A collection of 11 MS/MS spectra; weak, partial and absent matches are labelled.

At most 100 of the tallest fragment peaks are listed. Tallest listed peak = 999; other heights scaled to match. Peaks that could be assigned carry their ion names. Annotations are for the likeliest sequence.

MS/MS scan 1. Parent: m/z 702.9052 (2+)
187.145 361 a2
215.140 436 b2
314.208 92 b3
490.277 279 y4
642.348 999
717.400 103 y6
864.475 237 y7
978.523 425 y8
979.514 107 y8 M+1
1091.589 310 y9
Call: TLVLNFNLPFAR
Confidence: very strong
Runners-up: none found
PTMs: none
Calculated mass: 1403.7925 Da
Protein's organism: Mus musculus

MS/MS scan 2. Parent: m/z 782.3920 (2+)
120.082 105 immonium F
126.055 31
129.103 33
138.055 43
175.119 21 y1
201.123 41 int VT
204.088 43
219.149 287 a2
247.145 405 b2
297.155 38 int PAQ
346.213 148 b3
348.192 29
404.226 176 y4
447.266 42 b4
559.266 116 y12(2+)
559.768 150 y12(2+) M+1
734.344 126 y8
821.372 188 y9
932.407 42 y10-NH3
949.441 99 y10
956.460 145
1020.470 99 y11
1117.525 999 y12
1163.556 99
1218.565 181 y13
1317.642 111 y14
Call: FVVTPAQSGTGDAGTR
Confidence: very strong
Runners-up: none found
PTMs: none
Calculated mass: 1562.7689 Da
Protein's organism: Mus musculus

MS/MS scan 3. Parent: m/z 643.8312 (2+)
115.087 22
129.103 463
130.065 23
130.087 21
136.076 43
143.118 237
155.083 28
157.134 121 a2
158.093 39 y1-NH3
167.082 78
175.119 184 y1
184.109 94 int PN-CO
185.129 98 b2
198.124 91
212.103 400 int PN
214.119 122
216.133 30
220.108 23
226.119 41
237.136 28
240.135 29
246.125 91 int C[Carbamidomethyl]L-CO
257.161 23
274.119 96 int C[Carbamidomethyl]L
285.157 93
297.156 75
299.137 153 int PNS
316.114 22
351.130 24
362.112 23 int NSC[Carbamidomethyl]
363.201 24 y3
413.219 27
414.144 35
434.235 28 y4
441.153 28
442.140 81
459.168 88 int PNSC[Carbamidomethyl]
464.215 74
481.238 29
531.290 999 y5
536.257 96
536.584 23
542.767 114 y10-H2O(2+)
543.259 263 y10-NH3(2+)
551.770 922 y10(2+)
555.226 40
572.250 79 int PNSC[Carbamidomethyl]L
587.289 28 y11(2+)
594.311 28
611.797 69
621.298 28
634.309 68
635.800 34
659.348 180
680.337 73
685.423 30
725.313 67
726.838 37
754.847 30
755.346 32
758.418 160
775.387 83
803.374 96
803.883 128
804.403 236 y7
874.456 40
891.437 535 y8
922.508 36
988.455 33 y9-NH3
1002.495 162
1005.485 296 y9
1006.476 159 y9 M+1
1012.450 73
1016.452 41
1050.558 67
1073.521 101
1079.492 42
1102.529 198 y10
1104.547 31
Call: LAPNSC[Carbamidomethyl]LPATSR
Confidence: very strong
Runners-up: none found
PTMs: carbamidomethylation on C6
Calculated mass: 1285.6449 Da
Protein's organism: Mus musculus

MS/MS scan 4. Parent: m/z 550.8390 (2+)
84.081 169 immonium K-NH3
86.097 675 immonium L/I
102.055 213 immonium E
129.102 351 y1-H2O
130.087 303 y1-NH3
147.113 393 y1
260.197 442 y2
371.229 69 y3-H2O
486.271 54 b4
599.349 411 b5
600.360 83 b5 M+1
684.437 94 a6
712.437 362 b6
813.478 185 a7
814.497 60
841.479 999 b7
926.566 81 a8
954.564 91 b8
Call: SRLELLELK
Confidence: strong
Runners-up: none found
PTMs: none
Calculated mass: 1099.6601 Da

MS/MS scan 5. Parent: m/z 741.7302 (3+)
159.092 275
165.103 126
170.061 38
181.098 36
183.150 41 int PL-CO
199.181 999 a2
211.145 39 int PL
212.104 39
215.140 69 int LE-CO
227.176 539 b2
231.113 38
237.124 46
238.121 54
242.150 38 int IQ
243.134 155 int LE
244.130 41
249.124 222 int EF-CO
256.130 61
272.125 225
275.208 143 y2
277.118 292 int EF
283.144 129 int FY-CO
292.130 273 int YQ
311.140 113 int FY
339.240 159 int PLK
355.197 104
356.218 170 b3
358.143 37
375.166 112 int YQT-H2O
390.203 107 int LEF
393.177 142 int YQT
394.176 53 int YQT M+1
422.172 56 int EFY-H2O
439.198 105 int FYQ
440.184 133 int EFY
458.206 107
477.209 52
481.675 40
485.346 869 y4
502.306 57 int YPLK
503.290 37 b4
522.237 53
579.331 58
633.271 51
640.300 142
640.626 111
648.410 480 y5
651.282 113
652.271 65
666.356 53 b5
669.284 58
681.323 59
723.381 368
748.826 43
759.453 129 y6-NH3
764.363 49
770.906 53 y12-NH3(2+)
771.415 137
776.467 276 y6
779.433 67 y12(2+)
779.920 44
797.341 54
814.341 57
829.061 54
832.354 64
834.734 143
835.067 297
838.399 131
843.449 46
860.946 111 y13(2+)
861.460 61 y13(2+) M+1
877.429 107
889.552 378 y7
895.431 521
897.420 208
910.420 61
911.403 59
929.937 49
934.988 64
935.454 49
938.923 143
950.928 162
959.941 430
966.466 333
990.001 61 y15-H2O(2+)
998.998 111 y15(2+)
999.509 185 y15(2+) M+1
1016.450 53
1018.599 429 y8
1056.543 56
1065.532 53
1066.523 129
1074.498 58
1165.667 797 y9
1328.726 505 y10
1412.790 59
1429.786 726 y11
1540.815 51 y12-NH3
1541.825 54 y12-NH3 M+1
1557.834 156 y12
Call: LLEFYQTYFEIQYPLKK
Confidence: very strong
Runners-up: none found
PTMs: none
Calculated mass: 2222.1663 Da
Protein's organism: Mus musculus

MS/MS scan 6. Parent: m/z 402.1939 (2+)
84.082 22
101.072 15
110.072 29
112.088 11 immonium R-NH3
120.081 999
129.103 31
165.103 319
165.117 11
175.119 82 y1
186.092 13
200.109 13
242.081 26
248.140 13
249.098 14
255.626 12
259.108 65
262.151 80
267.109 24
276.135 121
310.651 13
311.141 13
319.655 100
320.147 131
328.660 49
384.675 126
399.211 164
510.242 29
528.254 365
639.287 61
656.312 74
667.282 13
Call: NVPC[Carbamidomethyl]GTR
Confidence: weak
Runners-up: none found

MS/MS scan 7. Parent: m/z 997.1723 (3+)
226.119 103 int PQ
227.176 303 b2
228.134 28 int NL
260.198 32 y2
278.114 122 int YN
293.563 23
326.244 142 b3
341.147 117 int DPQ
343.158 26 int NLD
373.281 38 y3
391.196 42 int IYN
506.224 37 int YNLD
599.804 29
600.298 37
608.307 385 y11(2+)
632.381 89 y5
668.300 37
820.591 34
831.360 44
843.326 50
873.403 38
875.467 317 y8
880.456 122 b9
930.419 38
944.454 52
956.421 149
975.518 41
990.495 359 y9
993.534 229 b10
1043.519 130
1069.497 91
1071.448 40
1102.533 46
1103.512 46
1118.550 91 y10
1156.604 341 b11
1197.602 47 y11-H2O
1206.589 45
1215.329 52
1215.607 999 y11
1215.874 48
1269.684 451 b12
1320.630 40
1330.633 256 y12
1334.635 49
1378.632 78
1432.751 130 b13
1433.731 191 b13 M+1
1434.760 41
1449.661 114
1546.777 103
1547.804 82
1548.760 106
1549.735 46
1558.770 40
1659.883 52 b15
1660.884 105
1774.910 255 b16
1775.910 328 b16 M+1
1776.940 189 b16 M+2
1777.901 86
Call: LLVASSDGHLYIYNLDPQDGGEC[Carbamidomethyl]VLIK
Confidence: very strong
Runners-up: none found
PTMs: carbamidomethylation on C23
Calculated mass: 2988.4903 Da
Protein's organism: Mus musculus

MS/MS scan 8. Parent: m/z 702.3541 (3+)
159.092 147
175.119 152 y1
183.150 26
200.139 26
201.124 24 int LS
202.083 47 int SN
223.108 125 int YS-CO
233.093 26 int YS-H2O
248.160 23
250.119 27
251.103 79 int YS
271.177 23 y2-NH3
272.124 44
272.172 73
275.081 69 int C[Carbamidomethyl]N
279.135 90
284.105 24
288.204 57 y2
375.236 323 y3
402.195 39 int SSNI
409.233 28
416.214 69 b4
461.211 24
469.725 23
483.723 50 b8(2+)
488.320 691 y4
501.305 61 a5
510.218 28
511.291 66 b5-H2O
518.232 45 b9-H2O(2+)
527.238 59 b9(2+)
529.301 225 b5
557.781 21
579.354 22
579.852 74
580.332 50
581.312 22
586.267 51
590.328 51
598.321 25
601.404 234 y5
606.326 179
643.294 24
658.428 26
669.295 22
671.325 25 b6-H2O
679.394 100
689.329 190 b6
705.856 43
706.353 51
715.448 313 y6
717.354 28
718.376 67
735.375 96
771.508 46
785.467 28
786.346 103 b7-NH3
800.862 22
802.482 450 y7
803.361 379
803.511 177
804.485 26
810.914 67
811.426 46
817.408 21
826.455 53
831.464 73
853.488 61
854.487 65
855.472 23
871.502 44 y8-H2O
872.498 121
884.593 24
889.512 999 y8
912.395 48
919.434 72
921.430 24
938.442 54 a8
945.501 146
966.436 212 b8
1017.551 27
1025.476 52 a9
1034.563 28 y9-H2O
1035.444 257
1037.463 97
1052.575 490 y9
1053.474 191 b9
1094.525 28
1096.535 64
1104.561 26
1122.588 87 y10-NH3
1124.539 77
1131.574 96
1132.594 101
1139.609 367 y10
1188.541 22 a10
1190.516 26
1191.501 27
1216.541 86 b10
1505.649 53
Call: KGTEIC[Carbamidomethyl]NYSYSSNILSIR
Confidence: strong
Runners-up: none found
PTMs: carbamidomethylation on C6
Calculated mass: 2104.0259 Da
Protein's organism: Mus musculus

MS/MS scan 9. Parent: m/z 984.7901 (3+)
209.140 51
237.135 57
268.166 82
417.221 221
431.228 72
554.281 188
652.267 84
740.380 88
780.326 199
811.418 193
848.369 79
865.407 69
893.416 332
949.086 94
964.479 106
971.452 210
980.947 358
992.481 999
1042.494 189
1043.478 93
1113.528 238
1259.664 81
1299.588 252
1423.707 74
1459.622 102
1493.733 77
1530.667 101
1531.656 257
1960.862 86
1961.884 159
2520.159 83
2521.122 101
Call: no reliable match

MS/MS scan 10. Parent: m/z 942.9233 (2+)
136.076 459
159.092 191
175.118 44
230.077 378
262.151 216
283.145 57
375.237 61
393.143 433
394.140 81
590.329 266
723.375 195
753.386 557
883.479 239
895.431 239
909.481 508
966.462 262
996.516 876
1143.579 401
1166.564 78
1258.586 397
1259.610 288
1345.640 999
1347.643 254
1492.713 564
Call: not identified

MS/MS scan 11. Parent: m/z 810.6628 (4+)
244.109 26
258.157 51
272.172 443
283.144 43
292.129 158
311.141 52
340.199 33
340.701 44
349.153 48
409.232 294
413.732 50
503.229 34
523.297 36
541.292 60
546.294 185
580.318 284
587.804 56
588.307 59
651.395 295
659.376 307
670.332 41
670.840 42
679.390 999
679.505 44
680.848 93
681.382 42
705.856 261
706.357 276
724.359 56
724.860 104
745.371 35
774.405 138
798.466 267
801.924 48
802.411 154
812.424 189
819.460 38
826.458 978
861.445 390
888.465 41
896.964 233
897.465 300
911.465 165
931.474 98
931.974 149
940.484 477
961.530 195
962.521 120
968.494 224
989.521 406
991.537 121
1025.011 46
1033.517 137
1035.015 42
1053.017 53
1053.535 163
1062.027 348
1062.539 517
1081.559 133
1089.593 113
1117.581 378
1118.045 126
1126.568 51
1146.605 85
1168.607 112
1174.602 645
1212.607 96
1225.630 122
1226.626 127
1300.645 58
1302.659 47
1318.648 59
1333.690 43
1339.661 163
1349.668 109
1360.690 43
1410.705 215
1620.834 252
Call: unidentified

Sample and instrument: The sample was obtained from Mus musculus. Digestion was done with trypsin. Note that the instrument was Q Exactive.